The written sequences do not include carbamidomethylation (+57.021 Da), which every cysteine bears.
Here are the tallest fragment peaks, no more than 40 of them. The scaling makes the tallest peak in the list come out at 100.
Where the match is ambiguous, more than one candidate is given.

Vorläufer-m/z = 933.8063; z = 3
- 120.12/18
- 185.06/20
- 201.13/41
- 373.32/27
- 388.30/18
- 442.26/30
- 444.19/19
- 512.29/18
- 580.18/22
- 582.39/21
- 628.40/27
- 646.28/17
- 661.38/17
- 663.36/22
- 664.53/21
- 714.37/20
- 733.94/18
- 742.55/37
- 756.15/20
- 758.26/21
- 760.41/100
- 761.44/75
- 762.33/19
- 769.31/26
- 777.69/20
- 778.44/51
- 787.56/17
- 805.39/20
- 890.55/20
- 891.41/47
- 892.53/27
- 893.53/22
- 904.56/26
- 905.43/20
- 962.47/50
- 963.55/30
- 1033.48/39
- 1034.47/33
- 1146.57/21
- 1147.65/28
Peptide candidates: unknown
Measured neutral mass: 2798.397 Da

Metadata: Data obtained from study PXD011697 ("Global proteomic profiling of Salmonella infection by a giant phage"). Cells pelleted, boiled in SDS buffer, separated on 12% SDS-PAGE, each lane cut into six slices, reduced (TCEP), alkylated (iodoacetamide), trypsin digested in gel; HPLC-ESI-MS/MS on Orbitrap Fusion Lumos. Conditions of this sample: organism: Salmonella enterica serovar Typhimurium; material: cells; medium: M9CA medium with glucose. Protease for the digest: trypsin. The spectra were recorded on Orbitrap Fusion Lumos. Low-resolution MS/MS; allow 0.5 m/z on fragment masses.